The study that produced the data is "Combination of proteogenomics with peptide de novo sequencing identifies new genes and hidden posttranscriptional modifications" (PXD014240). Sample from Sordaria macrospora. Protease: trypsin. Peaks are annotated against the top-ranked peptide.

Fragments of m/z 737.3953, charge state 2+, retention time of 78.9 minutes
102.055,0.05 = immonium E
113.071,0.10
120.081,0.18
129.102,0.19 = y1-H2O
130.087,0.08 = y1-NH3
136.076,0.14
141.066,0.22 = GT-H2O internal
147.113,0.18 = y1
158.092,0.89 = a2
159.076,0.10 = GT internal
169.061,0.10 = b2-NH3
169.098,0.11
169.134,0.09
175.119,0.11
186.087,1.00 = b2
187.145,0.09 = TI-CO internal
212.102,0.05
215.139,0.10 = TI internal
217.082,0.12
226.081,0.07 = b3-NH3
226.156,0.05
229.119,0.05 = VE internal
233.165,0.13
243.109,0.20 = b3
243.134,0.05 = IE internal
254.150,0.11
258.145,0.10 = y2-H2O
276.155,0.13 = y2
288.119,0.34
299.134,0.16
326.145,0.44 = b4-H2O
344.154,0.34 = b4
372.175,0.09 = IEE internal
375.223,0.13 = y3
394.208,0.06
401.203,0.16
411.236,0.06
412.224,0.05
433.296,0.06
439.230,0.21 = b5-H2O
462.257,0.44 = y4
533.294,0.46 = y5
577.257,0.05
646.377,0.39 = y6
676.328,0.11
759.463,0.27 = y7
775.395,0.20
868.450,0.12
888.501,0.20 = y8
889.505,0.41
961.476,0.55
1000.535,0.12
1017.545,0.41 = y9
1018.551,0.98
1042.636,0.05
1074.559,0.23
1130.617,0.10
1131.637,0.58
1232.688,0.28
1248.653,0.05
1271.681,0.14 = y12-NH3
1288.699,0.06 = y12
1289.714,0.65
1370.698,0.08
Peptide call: NAGTIEEILASVEK
Certainty: 0.99
Modifications: none
Chemical formula: C63H108N16O24
Monoisotopic mass: 1472.7722 Da
Share of listed intensity explained: 52%
Backbone bonds with an ion: 12 of 13
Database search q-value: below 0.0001
Organism: Sordaria macrospora
Looks chimeric with: TDALIWVVDATDR, charge 2, m/z 737.88; its peaks: 175.119: y1, 217.082: b2, 288.119: b3, 401.203: b4, 577.257: y5, 676.328: y6, 775.395: y7, 961.476: y8, 1074.559: y9